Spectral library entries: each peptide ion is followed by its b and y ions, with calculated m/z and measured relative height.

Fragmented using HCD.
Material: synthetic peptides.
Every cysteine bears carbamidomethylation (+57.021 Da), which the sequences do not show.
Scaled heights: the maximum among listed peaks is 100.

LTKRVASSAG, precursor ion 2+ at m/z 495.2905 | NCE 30
147.076 70 y2
215.139 43 b2
234.108 24 y3
321.140 17 y4
378.740 17 b7^2+
388.225 31 y8^2+
422.256 73 b8^2+
438.749 64 y9^2+
457.775 100 b9^2+
598.404 14 b5
647.347 30 y7
669.441 57 b6
756.473 32 b7
775.442 84 y8
843.505 43 b8
876.490 38 y9

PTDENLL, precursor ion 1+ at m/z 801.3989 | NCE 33
199.108 22 b2
245.186 6 y2
314.135 75 b3
443.177 91 b4
557.220 100 b5
670.304 66 b6

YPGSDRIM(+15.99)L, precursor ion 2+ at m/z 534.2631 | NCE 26
132.102 37 y1
261.123 19 b2
279.137 85 y2
452.731 100 y8^2+
548.323 74 y4
663.349 89 y5
676.305 19 b6
789.389 93 b7
807.403 33 y7
936.424 44 b8

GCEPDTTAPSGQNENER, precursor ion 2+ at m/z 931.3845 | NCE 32
175.119 3 y1
218.059 9 b2
347.102 5 b3
418.204 4 y3
515.731 4 y9^2+
547.247 2 y4
551.250 1 y10^2+
660.229 2 b6
661.290 4 y5
758.337 8 y14^2+
761.277 2 b7
789.349 1 y6
832.314 4 b8
846.370 6 y7
933.402 6 y8
1030.455 100 y9
1101.492 27 y10
1202.540 15 y11
1303.587 9 y12
1418.614 3 y13
1515.667 13 y14

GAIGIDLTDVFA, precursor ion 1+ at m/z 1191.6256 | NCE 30
242.150 9 b3
299.171 67 b4
412.255 43 b5
527.282 100 b6
640.366 22 b7
741.414 19 b8
856.441 88 b9
955.509 18 b10

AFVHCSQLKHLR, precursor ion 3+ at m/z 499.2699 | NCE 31
175.119 18 y1
213.135 8 y3^2+
219.113 34 b2
288.203 7 y2
318.181 1 b3
333.724 3 y5^2+
425.262 26 y3
441.269 4 y7^2+
455.240 5 b4
521.285 40 y8^2+
553.357 18 y4
589.814 100 y9^2+
639.348 49 y10^2+
661.345 1 b11^2+
666.441 7 y5
702.303 3 b6
712.883 4 y11^2+
794.500 3 y6
830.361 5 b7
881.532 11 y7
943.445 1 b8
1041.562 15 y8

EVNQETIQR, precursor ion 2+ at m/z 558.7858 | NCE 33
175.119 35 y1
229.118 14 b2
303.178 49 y2
343.161 5 b3
416.262 33 y3
444.730 5 y7^2+
517.309 100 y4
646.352 95 y5
774.410 42 y6
888.453 95 y7
987.522 2 y8